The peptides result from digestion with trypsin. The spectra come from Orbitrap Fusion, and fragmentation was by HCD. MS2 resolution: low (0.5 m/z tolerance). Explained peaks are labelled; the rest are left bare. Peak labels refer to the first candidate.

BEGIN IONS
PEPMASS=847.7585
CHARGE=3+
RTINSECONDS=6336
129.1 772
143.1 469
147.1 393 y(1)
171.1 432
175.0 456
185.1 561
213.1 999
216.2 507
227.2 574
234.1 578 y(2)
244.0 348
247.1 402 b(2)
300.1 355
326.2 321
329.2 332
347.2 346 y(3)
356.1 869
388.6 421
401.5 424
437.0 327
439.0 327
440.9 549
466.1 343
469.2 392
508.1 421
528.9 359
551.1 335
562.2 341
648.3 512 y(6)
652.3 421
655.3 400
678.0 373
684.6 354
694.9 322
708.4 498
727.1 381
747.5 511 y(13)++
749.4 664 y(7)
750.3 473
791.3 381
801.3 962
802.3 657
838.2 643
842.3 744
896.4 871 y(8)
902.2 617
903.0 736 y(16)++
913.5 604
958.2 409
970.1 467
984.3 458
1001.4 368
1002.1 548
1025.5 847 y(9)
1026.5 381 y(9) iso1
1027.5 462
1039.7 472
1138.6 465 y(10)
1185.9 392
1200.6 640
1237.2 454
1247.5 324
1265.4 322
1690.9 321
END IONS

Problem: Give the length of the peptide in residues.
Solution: Number of residues: 23.

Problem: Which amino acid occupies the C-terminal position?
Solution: Lysine, written K.

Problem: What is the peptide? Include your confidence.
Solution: FVTQSSSVPDPEELEFTTSLISK
Estimated probability: 99%

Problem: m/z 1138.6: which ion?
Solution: mz=1138.6; ion=y(10); description=the last 10 residues (LEFTTSLISK), charge 1+

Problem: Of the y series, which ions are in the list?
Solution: y1, y2, y3, y6, y7, y8, y9, y10, y13 and y16.

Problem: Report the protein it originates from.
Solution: Geranylgeranyl transferase type-2 subunit alpha (rabggta.L, Q6DDV4), residues 151 to 173; number of other genes with the same peptide: 1.

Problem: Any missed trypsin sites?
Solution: Missed cleavages: none.